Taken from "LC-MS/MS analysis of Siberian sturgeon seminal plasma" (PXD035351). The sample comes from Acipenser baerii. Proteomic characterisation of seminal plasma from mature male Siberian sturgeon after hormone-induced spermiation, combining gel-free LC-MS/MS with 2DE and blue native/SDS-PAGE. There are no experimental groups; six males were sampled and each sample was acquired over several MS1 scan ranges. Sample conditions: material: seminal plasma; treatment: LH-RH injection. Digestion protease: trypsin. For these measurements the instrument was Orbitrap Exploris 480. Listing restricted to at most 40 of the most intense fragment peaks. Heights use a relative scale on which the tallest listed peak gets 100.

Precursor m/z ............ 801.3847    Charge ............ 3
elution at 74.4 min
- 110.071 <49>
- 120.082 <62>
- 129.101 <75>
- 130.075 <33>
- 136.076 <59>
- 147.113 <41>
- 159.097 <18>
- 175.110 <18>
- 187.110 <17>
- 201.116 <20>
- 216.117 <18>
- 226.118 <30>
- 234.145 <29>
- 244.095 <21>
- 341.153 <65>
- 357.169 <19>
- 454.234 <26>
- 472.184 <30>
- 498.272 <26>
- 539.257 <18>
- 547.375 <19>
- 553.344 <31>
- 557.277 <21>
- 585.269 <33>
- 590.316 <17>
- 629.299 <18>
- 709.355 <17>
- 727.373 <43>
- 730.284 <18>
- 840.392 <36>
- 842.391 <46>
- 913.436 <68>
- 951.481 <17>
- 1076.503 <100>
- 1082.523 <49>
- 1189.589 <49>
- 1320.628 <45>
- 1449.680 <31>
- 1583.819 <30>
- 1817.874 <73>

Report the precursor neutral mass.
Neutral mass = 3 × (m/z − 1.00728) = 2401.132 Da.

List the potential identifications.
- MPQDLPSALEMLYADHNEISK - 99%

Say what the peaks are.
imm H: 110.071
y1-H2O: 129.101
imm Y: 136.076
y1: 147.113
int PQ: 226.118
y2: 234.145
int QD: 244.095
b4: 472.184
a5: 557.277
b5: 585.269
y5: 590.316
int PSALEM: 629.299
y6-H2O: 709.355
y6: 727.373
b8: 840.392
y7: 842.391
y8: 913.436
y9: 1076.503
b10: 1082.523
y10: 1189.589
y11: 1320.628
y12: 1449.680
y16: 1817.874

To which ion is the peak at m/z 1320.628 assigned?
Assignment for m/z 1320.628: y11, i.e. the last 11 residues (MLYADHNEISK), charge 1+.

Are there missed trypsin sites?
Zero missed sites.